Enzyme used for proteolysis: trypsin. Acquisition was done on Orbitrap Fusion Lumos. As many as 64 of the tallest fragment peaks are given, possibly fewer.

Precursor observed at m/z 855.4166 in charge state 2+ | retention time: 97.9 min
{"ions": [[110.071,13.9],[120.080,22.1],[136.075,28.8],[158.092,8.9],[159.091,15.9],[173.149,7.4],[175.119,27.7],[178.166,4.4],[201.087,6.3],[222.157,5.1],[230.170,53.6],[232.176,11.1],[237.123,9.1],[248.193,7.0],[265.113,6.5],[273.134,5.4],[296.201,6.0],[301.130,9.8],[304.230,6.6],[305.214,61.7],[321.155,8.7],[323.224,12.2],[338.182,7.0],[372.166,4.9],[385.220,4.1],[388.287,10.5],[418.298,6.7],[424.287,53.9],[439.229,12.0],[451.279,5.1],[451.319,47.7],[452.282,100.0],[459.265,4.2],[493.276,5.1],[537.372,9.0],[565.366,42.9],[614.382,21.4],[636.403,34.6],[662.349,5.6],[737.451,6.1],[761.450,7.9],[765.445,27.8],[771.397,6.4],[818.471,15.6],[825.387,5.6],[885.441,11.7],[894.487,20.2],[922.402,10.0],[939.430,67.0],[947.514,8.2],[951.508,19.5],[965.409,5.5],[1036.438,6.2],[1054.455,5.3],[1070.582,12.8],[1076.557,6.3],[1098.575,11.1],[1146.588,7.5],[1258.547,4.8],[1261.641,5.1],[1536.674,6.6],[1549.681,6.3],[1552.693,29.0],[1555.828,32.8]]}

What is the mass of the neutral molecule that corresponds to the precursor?
Neutral mass = 2 × (m/z − 1.00728) = 1708.819 Da.

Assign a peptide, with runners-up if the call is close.
[TMTpro]-FFGN[Deamidated]NWAETYR (99%)

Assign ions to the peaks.
452.282 → b1
939.430 → y7
305.214 → tag ion
424.287 → a1
136.075 → imm Y
175.119 → y1
120.080 → imm F
159.091 → imm W
439.229 → y3
885.441 → b5
922.402 → y7-NH3
158.092 → y1-NH3
321.155 → y2-NH3
338.182 → y2
771.397 → b4
1036.438 → y8-H2O
825.387 → y6
1054.455 → y8
372.166 → int NWA
1258.547 → y10

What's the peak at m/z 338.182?
The ion y2 accounts for m/z 338.182: the last 2 residues (YR), charge 1+.

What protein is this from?
Aflatoxin B1 aldehyde reductase member 2 (Akr7a2, Q8CG76), residues 259 to 269.